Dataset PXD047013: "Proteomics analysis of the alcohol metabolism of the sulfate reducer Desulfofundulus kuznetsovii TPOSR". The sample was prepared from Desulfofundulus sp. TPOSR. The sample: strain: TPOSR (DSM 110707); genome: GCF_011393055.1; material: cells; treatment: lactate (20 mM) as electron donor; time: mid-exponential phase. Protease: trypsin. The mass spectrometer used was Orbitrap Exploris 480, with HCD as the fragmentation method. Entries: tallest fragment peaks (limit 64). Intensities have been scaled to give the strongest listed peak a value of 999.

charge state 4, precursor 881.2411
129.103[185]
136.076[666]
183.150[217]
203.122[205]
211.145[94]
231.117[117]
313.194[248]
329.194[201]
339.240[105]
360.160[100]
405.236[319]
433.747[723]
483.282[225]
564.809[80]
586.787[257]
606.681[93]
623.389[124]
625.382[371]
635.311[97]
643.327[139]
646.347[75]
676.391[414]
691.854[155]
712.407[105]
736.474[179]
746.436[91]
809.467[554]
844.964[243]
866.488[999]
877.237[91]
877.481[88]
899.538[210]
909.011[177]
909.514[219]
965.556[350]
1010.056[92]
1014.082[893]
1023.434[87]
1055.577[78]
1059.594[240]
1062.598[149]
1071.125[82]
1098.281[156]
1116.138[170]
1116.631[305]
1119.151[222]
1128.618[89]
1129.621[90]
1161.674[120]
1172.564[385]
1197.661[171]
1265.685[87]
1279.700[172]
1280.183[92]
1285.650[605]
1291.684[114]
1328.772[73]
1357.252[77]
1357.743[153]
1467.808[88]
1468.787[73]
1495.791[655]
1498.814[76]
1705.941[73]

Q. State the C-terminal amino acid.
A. Arginine (R)

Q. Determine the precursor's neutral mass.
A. Mass (neutral) 3520.935 Da, computed as (m/z − 1.00728) × 4.

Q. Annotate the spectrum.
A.
329.194	y3+
625.382	y6+
313.194	y6++
712.407	y7+
809.467	y8+
405.236	y8++
866.488	y9+
433.747	y9++
965.556	y10+
483.282	y10++
1128.618	y11+
564.809	y11++
1291.684	y12+
646.347	y12++
844.964	y16++
909.011	y17++
1014.082	y19++
676.391	y19+++
1119.151	y21++
746.436	y21+++
231.117	b2+
360.160	b3+
1172.564	b10+
586.787	b10++
1285.650	b11+
643.327	b11++
691.854	b12++
1495.791	b13+
1705.941	b15+
1010.056	b18++
1059.594	b19++
1116.138	b20++
1197.661	b21++
1357.252	b24++
203.122	a2+
183.150	internal-LP-CO
211.145	internal-LP
339.240	internal-PIK
623.389	internal-PIKGQV
136.076	immonium Y
909.514	y17++ 13C
1116.631	b20++ 13C
1129.621	y11+ 13C
1357.743	b24++ 13C

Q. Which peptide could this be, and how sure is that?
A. MVELLDRGEELPIPIKGQVIYYVGPSPAKPGR (almost certain, 99%)

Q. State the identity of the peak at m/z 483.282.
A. m/z 483.282 = y10++; the last 10 residues (VGPSPAKPGR), charge 2+.

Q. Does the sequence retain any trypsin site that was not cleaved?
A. Cleavage was missed after R7 and K16, for a total of 2.